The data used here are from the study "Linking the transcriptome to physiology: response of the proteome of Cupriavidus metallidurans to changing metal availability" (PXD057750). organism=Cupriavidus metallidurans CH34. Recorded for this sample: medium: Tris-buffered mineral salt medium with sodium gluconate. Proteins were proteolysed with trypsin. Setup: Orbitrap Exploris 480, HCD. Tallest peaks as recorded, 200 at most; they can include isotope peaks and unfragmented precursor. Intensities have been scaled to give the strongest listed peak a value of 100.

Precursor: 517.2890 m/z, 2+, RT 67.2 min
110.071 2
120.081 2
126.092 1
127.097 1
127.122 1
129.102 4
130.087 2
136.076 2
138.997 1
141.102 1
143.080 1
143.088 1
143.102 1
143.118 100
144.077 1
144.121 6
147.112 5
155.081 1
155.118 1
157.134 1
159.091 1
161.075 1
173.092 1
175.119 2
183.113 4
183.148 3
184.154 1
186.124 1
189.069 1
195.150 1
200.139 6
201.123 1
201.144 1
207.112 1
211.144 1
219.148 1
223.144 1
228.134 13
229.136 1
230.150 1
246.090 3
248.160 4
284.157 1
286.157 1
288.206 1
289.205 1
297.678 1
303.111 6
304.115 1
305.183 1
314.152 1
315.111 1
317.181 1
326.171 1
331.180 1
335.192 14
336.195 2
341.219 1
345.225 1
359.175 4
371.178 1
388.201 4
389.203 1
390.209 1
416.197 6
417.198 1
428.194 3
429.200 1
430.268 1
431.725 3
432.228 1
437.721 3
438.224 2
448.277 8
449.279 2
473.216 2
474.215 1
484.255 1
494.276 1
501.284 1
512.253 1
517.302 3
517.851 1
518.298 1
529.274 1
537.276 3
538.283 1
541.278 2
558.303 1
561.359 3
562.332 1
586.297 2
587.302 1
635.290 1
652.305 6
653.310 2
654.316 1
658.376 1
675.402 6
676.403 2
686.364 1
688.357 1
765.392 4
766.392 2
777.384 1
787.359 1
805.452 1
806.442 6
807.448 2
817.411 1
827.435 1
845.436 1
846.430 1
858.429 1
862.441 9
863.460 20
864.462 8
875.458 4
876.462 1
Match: (+57.02)-LGMNIISTK (prob. 0.85)
Modified residues: carbamidomethylation on the N-terminus
Formula: C44H80N12O14S
Calculated monoisotopic mass: 1032.5638 Da
Mass error: -0.3 ppm
Explained intensity: 71%
Backbone bonds with an ion: 8 of 8
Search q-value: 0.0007
Residues the ladder does not order: none
Fragment annotation:
143.118: a_1
863.460: y_8
335.192: y_3
228.134: b_2
864.462: y_8 isotope
448.277: y_4
675.402: y_6
303.111: int(GMN)
416.197: int(GMNI)
200.139: a_2
144.121: a_1 isotope
806.442: y_7
147.112: y_1
129.102: y_1-H2O
183.113: int(IS-H2O)
359.175: b_3
248.160: y_2
246.090: int(MN)
561.359: y_5
586.297: b_5
473.216: b_4
807.448: y_7 isotope
130.087: y_1-NH3
676.403: y_6 isotope
449.279: y_4 isotope
336.195: y_3 isotope
201.123: int(IS)
230.150: y_2-H2O
658.376: y_6-NH3
317.181: y_3-H2O
341.219: int(NII)
229.136: b_2 isotope
417.198: int(GMNI) isotope
189.069: int(GM)
430.268: y_4-H2O
474.215: b_4 isotope
587.302: b_5 isotope
201.144: a_2 isotope
558.303: a_5
161.075: int(GM-CO)
304.115: int(GMN) isotope
331.180: a_3